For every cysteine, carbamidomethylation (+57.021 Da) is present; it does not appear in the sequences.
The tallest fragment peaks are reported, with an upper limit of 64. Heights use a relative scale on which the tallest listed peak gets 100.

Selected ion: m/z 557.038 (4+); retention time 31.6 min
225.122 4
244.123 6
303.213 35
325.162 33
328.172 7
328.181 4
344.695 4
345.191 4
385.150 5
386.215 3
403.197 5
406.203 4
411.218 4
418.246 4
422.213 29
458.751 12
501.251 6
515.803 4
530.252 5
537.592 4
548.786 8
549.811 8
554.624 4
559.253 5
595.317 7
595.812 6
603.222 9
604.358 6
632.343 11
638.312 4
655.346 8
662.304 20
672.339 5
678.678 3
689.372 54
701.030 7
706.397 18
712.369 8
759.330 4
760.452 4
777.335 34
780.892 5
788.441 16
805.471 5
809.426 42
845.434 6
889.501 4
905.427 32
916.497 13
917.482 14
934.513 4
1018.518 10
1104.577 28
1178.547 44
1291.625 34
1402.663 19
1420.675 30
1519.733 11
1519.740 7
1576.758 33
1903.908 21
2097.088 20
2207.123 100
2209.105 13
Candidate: QGRPPLGVEICLKDDEDKR - 99%
Modified residues: only the fixed ones
Elemental formula: C93H157N29O32S
Share of listed intensity explained: 62%
From protein: 3-methylmercaptopropionyl-CoA ligase (CCNA_00970, A0A0H3C895)
Residues: 367-385
Protein's organism: Caulobacter vibrioides
Order not fixed by the main ion series: G2-P5, D15-E16, K18-R19
Fragment matches:
225.122 4 unknown
244.123 6 unknown
303.213 35 y2
325.162 33 b3-NH3
328.172 7 unknown
328.181 4 unknown
344.695 4 b7-H2O^2
345.191 4 b7-NH3^2
385.150 5 unknown
386.215 3 unknown
403.197 5 unknown
406.203 4 unknown
411.218 4 unknown
418.246 4 y3
422.213 29 b4-NH3
458.751 12 b9-H2O^2
501.251 6 y8-NH3^2
515.803 4 unknown
530.252 5 y4-NH3
537.592 4 unknown
548.786 8 unknown
549.811 8 unknown
554.624 4 unknown
559.253 5 unknown
595.317 7 b11-H2O^2
595.812 6 b11-NH3^2
603.222 9 unknown
604.358 6 unknown
632.343 11 b6-NH3
638.312 4 unknown
655.346 8 unknown
662.304 20 y5
672.339 5 unknown
678.678 3 unknown
689.372 54 b7-NH3
701.030 7 unknown
706.397 18 b7
712.369 8 unknown
759.330 4 y6-H2O
760.452 4 unknown
777.335 34 y6
780.892 5 unknown
788.441 16 b8-NH3
805.471 5 b8
809.426 42 unknown
845.434 6 y14^2
889.501 4 unknown
905.427 32 y7
916.497 13 b9-H2O
917.482 14 b9-NH3
934.513 4 b9
1018.518 10 y8
1104.577 28 unknown
1178.547 44 y9
1291.625 34 y10
1402.663 19 y11-H2O
1420.675 30 y11
1519.733 11 unknown
1519.740 7 y12
1576.758 33 y13
1903.908 21 unknown
2097.088 20 y18
2207.123 100 unknown
2209.105 13 unknown

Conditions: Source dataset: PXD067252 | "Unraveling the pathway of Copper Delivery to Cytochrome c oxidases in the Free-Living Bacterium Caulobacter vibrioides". Species: Caulobacter vibrioides NA1000. Recorded for this sample: strain: NA1000; material: whole cells. The protease here was trypsin. Instrument used: timsTOF Pro.